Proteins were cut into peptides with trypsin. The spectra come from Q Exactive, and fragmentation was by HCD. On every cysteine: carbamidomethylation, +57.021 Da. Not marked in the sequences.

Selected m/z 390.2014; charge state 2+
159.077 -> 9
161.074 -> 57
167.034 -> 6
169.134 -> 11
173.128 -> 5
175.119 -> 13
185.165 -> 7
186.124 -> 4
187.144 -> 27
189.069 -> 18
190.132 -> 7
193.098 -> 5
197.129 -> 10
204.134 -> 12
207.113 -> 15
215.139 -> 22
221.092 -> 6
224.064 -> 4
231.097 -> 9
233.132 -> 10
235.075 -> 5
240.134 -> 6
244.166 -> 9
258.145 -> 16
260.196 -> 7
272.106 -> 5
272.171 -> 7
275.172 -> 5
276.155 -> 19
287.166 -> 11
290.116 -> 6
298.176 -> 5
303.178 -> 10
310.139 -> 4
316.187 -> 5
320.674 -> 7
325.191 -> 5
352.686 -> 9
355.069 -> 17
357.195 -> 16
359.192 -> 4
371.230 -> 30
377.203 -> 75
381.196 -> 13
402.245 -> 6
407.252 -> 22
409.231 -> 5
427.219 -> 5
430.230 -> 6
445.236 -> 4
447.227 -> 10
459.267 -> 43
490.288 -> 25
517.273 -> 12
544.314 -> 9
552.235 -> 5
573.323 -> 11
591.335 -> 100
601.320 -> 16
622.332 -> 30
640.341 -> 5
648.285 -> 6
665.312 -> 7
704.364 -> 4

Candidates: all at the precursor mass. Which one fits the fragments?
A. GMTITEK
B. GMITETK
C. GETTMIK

(A)
Matched b and y ions: 6 for A, 3 for B and 1 for C.

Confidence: confident, 99%
Labelled peaks: 161.074 (a2); 187.144 (internal TI-CO); 189.069 (b2); 197.129 (internal TI-H2O); 215.139 (internal TI); 231.097 (internal TE); 258.145 (y2-H2O); 272.106 (b3-H2O); 276.155 (y2); 287.166 (y5-H2O(2+)); 290.116 (b3); 298.176 (internal TIT-H2O); 316.187 (internal TIT); 352.686 (y6-H2O(2+)); 359.192 (y3-H2O); 377.203 (y3); 381.196 (precursor-H2O(2+)); 447.227 (internal MTIT); 490.288 (y4); 573.323 (y5-H2O); 591.335 (y5); 704.364 (y6-H2O)
Probable second peptide in the scan: SAYGVAGR, charge 2, m/z 390.70; its peaks: 159.077 (b2); 175.119 (y1); 303.178 (y3); 402.245 (y4); 459.267 (y5); 622.332 (y6)